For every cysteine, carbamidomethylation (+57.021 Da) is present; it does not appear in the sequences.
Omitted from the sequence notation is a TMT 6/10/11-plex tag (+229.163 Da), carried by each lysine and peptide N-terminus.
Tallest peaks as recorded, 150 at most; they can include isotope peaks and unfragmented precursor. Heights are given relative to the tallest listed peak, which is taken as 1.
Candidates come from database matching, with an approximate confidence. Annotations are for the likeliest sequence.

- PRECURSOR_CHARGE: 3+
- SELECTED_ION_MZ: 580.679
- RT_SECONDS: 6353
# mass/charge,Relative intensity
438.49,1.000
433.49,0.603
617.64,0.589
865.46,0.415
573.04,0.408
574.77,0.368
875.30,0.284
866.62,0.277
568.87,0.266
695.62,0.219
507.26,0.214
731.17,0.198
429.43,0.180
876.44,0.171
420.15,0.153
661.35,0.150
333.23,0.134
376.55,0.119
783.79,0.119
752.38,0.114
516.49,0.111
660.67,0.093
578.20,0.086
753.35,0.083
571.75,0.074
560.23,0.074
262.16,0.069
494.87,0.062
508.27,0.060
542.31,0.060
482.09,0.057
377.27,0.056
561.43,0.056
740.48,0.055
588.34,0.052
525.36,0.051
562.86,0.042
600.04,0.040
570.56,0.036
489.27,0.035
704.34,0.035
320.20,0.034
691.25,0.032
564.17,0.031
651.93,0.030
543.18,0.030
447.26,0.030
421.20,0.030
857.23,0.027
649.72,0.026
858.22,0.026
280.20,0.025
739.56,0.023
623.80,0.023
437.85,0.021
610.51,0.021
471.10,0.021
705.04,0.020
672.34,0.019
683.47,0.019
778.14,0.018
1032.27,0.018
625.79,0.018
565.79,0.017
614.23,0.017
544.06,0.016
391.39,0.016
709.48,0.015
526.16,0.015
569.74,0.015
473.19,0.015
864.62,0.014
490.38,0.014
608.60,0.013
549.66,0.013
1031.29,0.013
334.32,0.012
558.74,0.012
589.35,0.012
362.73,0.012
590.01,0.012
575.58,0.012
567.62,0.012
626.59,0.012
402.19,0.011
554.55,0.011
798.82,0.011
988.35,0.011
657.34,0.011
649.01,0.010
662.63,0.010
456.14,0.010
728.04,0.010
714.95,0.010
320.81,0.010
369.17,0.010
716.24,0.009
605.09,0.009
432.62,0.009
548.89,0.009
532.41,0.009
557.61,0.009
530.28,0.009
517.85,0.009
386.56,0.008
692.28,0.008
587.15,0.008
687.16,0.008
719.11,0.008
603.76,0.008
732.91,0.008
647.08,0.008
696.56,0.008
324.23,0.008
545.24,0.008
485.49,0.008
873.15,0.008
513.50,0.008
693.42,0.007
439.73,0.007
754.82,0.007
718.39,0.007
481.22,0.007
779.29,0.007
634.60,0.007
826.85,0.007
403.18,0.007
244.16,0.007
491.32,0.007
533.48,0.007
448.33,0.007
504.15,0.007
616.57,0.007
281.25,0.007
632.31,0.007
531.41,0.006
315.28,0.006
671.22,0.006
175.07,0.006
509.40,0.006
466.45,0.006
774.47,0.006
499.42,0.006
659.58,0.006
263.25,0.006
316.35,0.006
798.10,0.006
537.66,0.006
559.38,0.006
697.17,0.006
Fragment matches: 262.16 y(2) +SR; 333.23 y(3) +A; 420.15 y(4) +S; 507.26 y(5) +S; 578.20 y(6) +A; 691.25 y(7) +L; 875.30 y(9) +PS; 438.49 y(9)++; 494.87 y(10)++ +L; 471.10 b(2) +QL; 542.31 b(3) +A; 752.38 b(5) +PL; 865.46 b(6) +L; 433.49 b(6)++; 617.64 b(10)++; 661.35 b(11)++ +S; 704.34 b(12)++ +S; 783.79 b(14)++ +AS; 560.23 y(6)-H2O; 516.49 b(8)-H2O++; 573.04 b(9)-H2O++; 651.93 b(11)-H2O++; 695.62 b(12)-H2O++; 574.77 parent-H2O+++; 421.20 y(4) iso1; 508.27 y(5) iso1; 692.28 y(7) iso1; 866.62 b(6) iso1; 876.44 y(9) iso1
Sequence: QLAPLLPSLASSASR
ID confidence: 0.99
Modified residues: only the fixed ones
Chemical formula: C74[13C]4H135N20[15N]O23
Share of listed intensity explained: 68%
Bonds covered: 11 of 14
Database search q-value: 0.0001
Protein match: Heterogeneous nuclear ribonucleoprotein D-like (Hnrnpdl, D3YTQ3)
Residues: 37-51
Residues whose order the peaks leave open: Q1-L2, P4-L5, P7-S8

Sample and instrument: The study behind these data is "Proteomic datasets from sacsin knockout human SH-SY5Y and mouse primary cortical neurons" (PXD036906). Taxon: Mus musculus. Protease used: trypsin. Fragmentation used: CID. Fragment m/z values are accurate only to about 0.5.